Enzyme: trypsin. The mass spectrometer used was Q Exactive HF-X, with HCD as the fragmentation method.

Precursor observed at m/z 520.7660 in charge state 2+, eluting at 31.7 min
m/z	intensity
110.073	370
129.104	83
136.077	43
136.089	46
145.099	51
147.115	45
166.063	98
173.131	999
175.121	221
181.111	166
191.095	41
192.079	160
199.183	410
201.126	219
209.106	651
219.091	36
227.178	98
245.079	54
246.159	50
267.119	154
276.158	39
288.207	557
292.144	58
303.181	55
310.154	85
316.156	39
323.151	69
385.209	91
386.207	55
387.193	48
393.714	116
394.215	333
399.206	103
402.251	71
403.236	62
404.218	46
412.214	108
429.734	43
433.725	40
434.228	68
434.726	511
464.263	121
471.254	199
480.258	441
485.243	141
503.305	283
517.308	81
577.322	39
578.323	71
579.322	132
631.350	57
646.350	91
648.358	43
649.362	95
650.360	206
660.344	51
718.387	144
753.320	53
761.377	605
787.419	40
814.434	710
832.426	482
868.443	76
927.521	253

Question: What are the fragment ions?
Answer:
175.121 y(1)
288.207 y(2)
403.236 y(3)
631.350 y(5)
718.387 y(6)
832.426 y(7)
485.243 y(8)^2
209.106 b(2)
323.151 b(3)
753.320 b(7)
386.207 y(3)-17
191.095 b(2)-18
181.111 a(2)
316.156 SLD internal
110.073 Imm-H

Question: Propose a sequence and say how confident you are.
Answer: AHNSLDDLR
Match confidence: confident, 99%

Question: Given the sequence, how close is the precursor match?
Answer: The calculated value is m/z 520.7596, and the resulting error is +12.3 ppm.

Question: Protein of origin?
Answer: YtxH domain-containing protein (KII88_01595, A0AB35FY19, Leuconostoc gelidum), residues 116 to 124 (other genes whose proteins hold it: 1).

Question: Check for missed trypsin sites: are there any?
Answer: It has none.